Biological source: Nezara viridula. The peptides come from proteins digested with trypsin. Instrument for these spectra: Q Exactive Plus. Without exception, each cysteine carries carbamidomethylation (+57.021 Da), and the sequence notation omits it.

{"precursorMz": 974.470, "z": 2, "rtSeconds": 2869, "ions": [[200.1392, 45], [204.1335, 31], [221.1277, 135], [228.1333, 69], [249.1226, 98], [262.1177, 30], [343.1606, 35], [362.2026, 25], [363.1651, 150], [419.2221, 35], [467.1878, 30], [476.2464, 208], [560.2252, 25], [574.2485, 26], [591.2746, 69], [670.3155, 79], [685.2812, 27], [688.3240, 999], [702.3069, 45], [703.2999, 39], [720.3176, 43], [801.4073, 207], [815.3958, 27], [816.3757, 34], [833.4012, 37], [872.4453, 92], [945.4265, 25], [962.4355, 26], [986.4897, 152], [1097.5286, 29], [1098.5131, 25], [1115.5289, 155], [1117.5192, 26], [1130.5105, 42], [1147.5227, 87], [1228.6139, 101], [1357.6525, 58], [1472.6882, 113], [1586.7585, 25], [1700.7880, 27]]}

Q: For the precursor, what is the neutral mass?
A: 1946.925 Da, found by subtracting 1.00728 from the m/z and multiplying the difference by 2.

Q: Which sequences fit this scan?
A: {"TFNLDELENALPDGGGTGK": "99%"}

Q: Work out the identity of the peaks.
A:
ion	m/z
NL-CO internal	200.1392
y(2)	204.1335
a(2)	221.1277
NL internal	228.1333
b(2)	249.1226
FN internal	262.1177
NLD internal	343.1606
y(4)	362.2026
b(3)	363.1651
y(5)	419.2221
b(4)	476.2464
b(5)-NH3	574.2485
b(5)	591.2746
y(8)-H2O	670.3155
y(8)	688.3240
b(6)-H2O	702.3069
b(6)	720.3176
y(9)	801.4073
b(7)-H2O	815.3958
b(7)-NH3	816.3757
b(7)	833.4012
y(10)	872.4453
b(8)	962.4355
y(11)	986.4897
y(12)-H2O	1097.5286
y(12)	1115.5289
b(10)	1147.5227
y(13)	1228.6139
b(12)	1357.6525
b(13)	1472.6882

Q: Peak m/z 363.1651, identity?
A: The ion b(3) accounts for m/z 363.1651: the first 3 residues (TFN), charge 1+.

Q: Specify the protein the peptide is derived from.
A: Eukaryotic translation initiation factor 2 subunit 2 (NEZAVI_LOCUS1856, A0A9P0E4G5), residues 40 to 58 (other genes whose proteins hold it: 1).

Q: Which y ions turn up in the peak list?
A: y2, y4, y5, y8, y9, y10, y11, y12 and y13.

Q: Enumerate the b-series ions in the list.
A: b2, b3, b4, b5, b6, b7, b8, b10, b12 and b13.